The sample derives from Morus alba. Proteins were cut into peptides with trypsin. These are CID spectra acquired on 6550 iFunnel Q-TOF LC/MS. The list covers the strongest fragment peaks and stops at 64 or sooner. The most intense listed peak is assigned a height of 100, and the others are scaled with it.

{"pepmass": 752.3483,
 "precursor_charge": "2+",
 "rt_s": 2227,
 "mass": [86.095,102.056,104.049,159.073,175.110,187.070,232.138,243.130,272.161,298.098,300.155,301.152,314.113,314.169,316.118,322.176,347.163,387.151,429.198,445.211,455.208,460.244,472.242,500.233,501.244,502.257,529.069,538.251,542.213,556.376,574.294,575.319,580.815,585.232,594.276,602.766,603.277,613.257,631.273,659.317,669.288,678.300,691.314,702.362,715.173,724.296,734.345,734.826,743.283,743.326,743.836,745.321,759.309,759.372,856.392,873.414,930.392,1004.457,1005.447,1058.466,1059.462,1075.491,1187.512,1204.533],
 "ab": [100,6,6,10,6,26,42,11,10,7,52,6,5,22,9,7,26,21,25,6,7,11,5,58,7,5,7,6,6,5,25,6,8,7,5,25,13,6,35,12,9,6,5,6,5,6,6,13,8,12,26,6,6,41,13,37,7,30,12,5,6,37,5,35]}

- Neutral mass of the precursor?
  First m/z − 1.00728, then × 2: 1502.682 Da.

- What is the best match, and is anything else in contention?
  DAIEAMNGQNLDGR
Estimated probability: 99%
Close rivals: none found

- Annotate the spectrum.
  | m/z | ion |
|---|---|
| 232.14 | y2 |
| 347.16 | y3 |
| 460.24 | y4 |
| 574.29 | y5 |
| 702.36 | y6 |
| 759.37 | y7 |
| 873.41 | y8 |
| 1004.46 | y9 |
| 1075.49 | y10 |
| 538.25 | y10++ |
| 1204.53 | y11 |
| 602.77 | y11++ |
| 659.32 | y12++ |
| 187.07 | b2 |
| 300.16 | b3 |
| 429.20 | b4 |
| 500.23 | b5 |
| 631.27 | b6 |
| 745.32 | b7 |
| 930.39 | b9 |
| 856.39 | y8-NH3 |
| 1058.47 | y10-NH3 |
| 1187.51 | y11-NH3 |
| 613.26 | b6-H2O |
| 272.16 | a3 |
| 472.24 | a5 |
| 603.28 | a6 |
| 743.84 | p-NH3++ |
| 314.17 | internal AIE |
| 445.21 | internal IEAM |
| 86.10 | immonium L/I |
| 102.06 | immonium E |
| 1059.46 | y10-NH3 M+1 |